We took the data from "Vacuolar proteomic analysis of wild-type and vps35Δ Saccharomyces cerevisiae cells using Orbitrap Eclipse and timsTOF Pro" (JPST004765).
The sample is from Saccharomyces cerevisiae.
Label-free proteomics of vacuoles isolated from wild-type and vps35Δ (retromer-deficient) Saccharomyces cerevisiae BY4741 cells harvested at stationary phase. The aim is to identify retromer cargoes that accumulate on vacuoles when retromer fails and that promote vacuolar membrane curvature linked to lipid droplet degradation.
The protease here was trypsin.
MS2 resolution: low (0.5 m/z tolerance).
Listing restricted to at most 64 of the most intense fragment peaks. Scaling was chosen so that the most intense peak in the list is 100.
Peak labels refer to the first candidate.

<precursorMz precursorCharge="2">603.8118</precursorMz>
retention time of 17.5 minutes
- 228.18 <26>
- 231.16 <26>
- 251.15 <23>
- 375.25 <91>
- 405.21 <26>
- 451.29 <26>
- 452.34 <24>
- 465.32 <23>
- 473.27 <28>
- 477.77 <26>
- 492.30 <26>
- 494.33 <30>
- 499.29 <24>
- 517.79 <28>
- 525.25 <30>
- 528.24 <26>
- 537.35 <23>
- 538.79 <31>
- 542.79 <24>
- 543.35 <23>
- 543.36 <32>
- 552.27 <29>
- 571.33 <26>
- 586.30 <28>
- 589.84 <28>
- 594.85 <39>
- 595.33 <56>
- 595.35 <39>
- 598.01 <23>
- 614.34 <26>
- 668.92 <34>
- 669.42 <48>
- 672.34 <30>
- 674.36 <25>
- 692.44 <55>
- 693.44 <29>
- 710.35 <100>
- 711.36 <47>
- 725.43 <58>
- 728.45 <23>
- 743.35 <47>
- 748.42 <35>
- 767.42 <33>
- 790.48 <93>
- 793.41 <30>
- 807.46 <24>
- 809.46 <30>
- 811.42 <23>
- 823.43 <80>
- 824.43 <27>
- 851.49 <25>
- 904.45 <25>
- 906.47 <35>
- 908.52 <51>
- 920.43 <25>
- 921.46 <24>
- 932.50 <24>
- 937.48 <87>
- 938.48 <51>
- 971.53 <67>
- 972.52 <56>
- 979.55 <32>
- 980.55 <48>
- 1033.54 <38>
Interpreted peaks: {"375.25": "y3", "595.33": "y5", "710.35": "y6", "823.43": "y7", "937.48": "y8", "669.42": "b7", "920.43": "y8-NH3", "594.85": "precursor-H2O 2+", "711.36": "y6 isotope", "824.43": "y7 isotope", "938.48": "y8 isotope"}
Peptide matches:
1. GVINLDGYPMK: near certain, 99%
PTMs: none; Elemental formula: C54H87N13O16S; Intensity explained: 27%; Bonds covered: 6 of 10; Source protein: Uncharacterized protein YJL132W (YJL132W, P47014); Taxon: Saccharomyces cerevisiae; Neutral mass: 1205.609 Da; Order not shown by the fragments: G1-I3, P9-K11